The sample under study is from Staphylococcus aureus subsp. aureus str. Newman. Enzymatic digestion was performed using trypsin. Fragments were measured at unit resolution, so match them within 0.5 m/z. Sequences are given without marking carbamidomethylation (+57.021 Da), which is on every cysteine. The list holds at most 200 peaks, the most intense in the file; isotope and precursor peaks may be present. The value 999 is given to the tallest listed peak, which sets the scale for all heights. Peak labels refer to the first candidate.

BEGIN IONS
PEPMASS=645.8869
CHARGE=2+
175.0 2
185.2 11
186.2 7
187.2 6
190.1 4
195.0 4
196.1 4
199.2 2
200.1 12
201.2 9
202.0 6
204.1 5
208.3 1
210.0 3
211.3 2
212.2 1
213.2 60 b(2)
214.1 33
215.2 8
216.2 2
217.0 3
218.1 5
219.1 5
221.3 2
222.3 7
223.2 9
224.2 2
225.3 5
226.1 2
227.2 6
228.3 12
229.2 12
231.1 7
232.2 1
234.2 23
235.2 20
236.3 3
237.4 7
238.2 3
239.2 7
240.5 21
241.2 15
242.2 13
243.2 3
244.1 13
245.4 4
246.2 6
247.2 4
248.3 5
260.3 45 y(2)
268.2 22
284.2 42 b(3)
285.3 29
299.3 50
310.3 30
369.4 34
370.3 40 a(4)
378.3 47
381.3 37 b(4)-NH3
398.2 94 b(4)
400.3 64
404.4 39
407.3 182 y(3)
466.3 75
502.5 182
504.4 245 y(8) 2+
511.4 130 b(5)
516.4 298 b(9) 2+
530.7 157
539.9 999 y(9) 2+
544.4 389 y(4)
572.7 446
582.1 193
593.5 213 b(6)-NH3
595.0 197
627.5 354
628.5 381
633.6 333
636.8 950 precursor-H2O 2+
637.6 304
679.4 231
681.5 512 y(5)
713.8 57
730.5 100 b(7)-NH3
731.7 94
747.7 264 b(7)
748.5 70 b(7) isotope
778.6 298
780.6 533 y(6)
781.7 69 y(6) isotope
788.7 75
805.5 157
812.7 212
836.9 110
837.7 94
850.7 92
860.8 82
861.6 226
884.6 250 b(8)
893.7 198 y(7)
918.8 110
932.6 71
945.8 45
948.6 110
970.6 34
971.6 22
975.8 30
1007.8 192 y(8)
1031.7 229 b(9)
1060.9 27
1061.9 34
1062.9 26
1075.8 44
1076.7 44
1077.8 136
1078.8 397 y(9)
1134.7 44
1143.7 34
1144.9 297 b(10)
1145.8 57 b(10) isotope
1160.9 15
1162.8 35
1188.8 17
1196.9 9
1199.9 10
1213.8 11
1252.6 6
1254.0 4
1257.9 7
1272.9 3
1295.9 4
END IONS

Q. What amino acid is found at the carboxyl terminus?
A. K, that is, lysine.

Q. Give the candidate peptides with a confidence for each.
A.
* LVANLVHHFLK, probability 0.99

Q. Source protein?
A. Formimidoylglutamase (hutG, A6QJH5), residues 301 to 311.

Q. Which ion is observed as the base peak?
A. The signal at m/z 539.9 corresponds to y(9) 2+, namely the last 9 residues (ANLVHHFLK), charge 2+.

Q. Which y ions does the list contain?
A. y2, y3, y4, y5, y6, y7, y8 and y9.